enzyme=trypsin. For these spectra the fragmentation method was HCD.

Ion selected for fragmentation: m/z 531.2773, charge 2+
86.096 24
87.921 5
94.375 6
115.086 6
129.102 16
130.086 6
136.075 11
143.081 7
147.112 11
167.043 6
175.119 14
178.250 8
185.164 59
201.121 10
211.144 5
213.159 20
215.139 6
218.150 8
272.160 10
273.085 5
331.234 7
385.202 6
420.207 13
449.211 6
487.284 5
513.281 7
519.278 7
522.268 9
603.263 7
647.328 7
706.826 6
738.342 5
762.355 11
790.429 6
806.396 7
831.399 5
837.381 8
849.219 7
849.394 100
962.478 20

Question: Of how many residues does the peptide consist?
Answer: Residue count: 10.

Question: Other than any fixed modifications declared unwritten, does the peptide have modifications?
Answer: Negative.

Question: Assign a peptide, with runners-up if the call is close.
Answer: VLSDQVGSEK (very strong, 99%)

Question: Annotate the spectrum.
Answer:
147.112	y1
420.207	y4
519.278	y5
647.328	y6
762.355	y7
849.394	y8
962.478	y9
213.159	b2
129.102	y1-18
130.086	y1-17
185.164	a2
522.268	prec-18(2+)
201.121	internal LS
86.096	imm. L/I

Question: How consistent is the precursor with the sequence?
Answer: m/z (calc) = 531.2773; error = 0.0 ppm.

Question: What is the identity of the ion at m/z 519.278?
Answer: The ion observed at m/z 519.278 is y5. It represents the last 5 residues (VGSEK), charge 1+.

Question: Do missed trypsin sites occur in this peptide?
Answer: No, none.

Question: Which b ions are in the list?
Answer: b2.